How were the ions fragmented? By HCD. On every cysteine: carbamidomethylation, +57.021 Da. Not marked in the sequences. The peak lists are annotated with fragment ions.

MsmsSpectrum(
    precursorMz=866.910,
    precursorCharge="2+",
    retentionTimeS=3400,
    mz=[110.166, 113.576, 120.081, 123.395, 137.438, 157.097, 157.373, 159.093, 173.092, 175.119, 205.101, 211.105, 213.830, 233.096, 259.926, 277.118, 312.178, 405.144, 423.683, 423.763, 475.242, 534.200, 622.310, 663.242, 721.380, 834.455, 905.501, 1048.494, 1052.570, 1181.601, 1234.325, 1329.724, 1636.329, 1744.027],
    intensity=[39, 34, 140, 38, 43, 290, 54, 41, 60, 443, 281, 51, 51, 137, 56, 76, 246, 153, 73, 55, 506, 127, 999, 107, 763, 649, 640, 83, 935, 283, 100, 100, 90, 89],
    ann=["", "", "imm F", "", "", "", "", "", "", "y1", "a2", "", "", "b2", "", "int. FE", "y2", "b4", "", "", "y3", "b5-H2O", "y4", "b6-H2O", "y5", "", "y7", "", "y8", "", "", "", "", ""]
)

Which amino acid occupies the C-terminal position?
R = arginine.

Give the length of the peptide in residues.
The peptide is 14 residues long.

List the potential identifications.
TMGDFEFALVFYHR - high, 99%

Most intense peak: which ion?
m/z 622.310 corresponds to y4, i.e. the last 4 residues (FYHR), charge 1+.

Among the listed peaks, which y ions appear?
y1, y2, y3, y4, y5, y7 and y8.

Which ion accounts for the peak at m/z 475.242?
m/z 475.242 is assigned as y3, that is, the last 3 residues (YHR), charge 1+.

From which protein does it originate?
Outer dynein arm-docking complex subunit 4 (ODAD4, Q96NG3), residues 93 to 106.